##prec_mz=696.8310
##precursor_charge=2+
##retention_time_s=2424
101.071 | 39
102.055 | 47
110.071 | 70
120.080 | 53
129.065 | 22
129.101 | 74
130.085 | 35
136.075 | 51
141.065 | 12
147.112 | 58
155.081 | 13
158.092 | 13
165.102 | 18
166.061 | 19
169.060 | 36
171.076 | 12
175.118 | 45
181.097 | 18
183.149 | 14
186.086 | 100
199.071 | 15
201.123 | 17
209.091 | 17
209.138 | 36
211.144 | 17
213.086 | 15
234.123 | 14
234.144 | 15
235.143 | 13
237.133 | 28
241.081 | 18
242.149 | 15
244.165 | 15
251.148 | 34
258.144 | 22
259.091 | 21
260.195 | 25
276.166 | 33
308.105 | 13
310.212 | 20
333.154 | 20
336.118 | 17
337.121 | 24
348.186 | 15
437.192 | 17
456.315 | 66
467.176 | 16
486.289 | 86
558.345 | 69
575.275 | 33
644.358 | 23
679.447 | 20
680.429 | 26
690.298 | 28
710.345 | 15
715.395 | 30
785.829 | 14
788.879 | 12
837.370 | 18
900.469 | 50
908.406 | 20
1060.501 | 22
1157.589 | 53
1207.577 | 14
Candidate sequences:
  GQFC(cam)GQAGTPLEK (confidence 99%)
Modifications: carbamidomethylation on C4
Formula: C59H93N17O20S
Cleavages seen: 7 of 12
From protein: Choline transporter-like protein 2 (SLC44A2, A0A671XQC4)
Protein positions: 72-84
Taxon: Sparus aurata
Ion assignments: 101.07 imm Q, 102.06 imm E, 120.08 imm F, 129.10 y1-H2O, 130.09 y1-NH3, 147.11 y1, 158.09 a2, 169.06 b2-NH3, 186.09 b2, 258.14 y2-H2O, 333.15 b3, 486.29 y4, 644.36 y6, 715.40 y7, 900.47 y9, 1060.50 y10, 1207.58 y11

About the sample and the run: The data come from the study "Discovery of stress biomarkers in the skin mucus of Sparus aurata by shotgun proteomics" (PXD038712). This sample is of Sparus aurata origin. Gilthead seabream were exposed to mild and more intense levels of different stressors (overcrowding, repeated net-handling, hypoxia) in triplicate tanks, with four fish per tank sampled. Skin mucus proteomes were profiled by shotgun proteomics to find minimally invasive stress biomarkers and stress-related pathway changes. Experimental condition: material: skin mucus; treatment: hypoxia. Enzyme: trypsin. Note that the instrument was Q Exactive.